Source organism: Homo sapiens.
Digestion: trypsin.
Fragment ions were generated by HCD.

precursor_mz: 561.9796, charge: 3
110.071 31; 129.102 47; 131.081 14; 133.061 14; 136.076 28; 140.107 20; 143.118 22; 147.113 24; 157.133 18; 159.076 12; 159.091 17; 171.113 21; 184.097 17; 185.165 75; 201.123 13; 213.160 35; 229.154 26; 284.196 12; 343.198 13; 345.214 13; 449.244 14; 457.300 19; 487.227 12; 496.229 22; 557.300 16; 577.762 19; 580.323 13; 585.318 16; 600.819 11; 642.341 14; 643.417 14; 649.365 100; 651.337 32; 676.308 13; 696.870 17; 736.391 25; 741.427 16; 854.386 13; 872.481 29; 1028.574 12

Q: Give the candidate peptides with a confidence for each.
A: IVAVTGDGVNDSPALKK
Probability correct: 0.99
Not ruled out: none close

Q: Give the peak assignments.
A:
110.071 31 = n/a; 129.102 47 = y1-H2O+; 131.081 14 = n/a; 133.061 14 = n/a; 136.076 28 = n/a; 140.107 20 = n/a; 143.118 22 = n/a; 147.113 24 = y1+; 157.133 18 = n/a; 159.076 12 = n/a; 159.091 17 = n/a; 171.113 21 = n/a; 184.097 17 = n/a; 185.165 75 = a2+; 201.123 13 = n/a; 213.160 35 = b2+; 229.154 26 = n/a; 284.196 12 = b3+; 343.198 13 = n/a; 345.214 13 = n/a; 449.244 14 = n/a; 457.300 19 = n/a; 487.227 12 = n/a; 496.229 22 = n/a; 557.300 16 = n/a; 577.762 19 = n/a; 580.323 13 = n/a; 585.318 16 = n/a; 600.819 11 = y12++; 642.341 14 = n/a; 643.417 14 = y6+; 649.365 100 = n/a; 651.337 32 = y13++; 676.308 13 = n/a; 696.870 17 = n/a; 736.391 25 = y15++; 741.427 16 = n/a; 854.386 13 = n/a; 872.481 29 = y8+; 1028.574 12 = y10+

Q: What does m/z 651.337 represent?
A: m/z 651.337 corresponds to y13++, i.e. the last 13 residues (TGDGVNDSPALKK), charge 2+.